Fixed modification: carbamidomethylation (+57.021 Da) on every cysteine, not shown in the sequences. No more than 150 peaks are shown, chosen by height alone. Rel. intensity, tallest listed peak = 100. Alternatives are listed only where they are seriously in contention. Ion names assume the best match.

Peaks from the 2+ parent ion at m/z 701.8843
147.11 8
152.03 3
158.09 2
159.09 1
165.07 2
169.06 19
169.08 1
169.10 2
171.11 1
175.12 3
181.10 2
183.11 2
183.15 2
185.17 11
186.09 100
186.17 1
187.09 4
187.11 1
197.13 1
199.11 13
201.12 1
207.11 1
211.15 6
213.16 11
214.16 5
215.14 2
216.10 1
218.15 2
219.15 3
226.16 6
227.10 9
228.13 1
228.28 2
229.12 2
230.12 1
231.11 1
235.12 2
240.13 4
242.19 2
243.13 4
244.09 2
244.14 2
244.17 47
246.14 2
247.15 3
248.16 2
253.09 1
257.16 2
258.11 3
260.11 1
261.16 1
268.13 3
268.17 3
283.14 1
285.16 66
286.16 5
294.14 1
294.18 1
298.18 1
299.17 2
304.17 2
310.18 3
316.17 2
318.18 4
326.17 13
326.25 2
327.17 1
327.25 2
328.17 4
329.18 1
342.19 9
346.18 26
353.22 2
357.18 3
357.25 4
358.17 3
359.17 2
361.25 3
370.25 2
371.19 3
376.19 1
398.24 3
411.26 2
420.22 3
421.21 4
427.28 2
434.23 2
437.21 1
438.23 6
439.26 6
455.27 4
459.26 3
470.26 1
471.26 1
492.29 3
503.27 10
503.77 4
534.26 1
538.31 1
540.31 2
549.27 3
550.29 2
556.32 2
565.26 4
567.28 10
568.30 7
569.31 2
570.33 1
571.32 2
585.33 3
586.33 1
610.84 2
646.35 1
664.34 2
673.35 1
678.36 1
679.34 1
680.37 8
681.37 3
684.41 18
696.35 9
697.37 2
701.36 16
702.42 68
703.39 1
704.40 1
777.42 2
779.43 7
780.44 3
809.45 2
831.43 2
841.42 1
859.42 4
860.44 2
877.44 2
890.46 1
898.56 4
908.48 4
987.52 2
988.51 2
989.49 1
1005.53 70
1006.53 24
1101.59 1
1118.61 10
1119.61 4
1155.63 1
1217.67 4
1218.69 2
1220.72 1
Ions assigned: y1 (147.11), a2 (158.09), b2-NH3 (169.06), int(IP-CO) (183.15), int(VI-CO) (185.17), b2 (186.09), int(VI-CO) iso1 (186.17), b2 iso1 (187.09), int(PE-CO) (199.11), int(EV-CO) (201.12), int(IP) (211.15), int(VI) (213.16), int(LE-CO) (215.14), int(PE) (227.10), int(QV) (228.13), int(EV) (229.12), int(LE) (243.13), a3 (257.16), int(EQ) (258.11), b3-NH3 (268.13), b3 (285.16), b3 iso1 (286.16), y2 (310.18), int(PEV) (326.17), int(PEV) iso1 (327.17), a4 (370.25), int(LEQ) (371.19), b4 (398.24), y3-H2O (420.22), y3-NH3 (421.21), y3 (438.23), int(VIPE) (439.26), int(VLEQ) (470.26), y8 2+ (503.27), y8 2+ iso1 (503.77), int(LEQY) (534.26), y4-H2O (549.27), y4 (567.28), int(PEVLE) (568.30), y5 (680.37), y5 iso1 (681.37), int(PEVLEQ) (696.35), y6 (779.43), y6 iso1 (780.44), y7-H2O (890.46), y7 (908.48), y8-H2O (987.52), y8-NH3 (988.51), y8 (1005.53), y8 iso1 (1006.53), y9-NH3 (1101.59), y9 (1118.61), y9 iso1 (1119.61), y10 (1217.67), y10 iso1 (1218.69)
Candidates, best first: {"GQVIPEVLEQYK": 0.99}
Modified residues: none
Formula: C64H103N15O20
Theoretical neutral mass: 1401.7504 Da
Explained intensity: 58%
Cleavages seen: 10 of 11
Source protein: 10-formyltetrahydrofolate dehydrogenase (A0A8R2M4A7)
Protein's organism: Bombyx mori
Precursor neutral mass: 1401.754 Da
Order not shown by the fragments: G1-Q2

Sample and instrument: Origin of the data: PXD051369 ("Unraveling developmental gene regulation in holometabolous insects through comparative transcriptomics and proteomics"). Sample source (organism): Bombyx mori. Sample details: material: whole animal; time: pupa, day 3 post-pupation; stage: pupa. Proteins were subjected to digestion with trypsin. Fragmentation was carried out by HCD, with Orbitrap Exploris 480 as the instrument.